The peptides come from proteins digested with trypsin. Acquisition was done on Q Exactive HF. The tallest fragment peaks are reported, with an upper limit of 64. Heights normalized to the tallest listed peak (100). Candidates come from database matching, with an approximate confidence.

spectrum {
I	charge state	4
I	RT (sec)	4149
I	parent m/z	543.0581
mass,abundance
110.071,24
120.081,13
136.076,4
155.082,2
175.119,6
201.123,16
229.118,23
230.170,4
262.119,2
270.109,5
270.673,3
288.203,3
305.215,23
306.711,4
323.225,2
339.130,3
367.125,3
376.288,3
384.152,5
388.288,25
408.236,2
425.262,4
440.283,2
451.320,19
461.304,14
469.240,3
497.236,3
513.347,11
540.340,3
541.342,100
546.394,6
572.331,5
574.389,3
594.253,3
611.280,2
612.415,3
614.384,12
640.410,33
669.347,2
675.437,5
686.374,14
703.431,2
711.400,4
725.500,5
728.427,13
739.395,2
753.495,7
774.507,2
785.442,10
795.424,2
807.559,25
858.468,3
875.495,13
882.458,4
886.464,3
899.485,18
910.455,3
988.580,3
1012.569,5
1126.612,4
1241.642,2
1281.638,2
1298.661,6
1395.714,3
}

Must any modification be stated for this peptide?
Yes, it is modified: a TMTpro tag on K4.

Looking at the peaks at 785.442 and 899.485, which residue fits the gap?
Spacing 114.043 -> asparagine (N), residue mass 114.043.

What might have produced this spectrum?
VELK(+304.21)PGDNLNVNFHLR (very strong, 99%)

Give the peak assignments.
- H immonium, 110.071
- F immonium, 120.081
- y1, 175.119
- a2, 201.123
- b2, 229.118
- internal PGD, 270.109
- y2, 288.203
- tag ion, 305.215
- internal PGDN, 384.152
- y3-NH3, 408.236
- y3, 425.262
- internal PGDNL, 497.236
- y4, 572.331
- internal PGDNLN, 611.280
- y5-NH3, 669.347
- internal ELK(+304.21), 675.437
- y5, 686.374
- b4, 774.507
- y6, 785.442
- y7-NH3, 882.458
- y7, 899.485
- y8, 1012.569
- y9, 1126.612
- y10, 1241.642
- y11-NH3, 1281.638
- y11, 1298.661
- y12, 1395.714

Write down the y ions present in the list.
y1, y2, y3, y4, y5, y6, y7, y8, y9, y10, y11 and y12.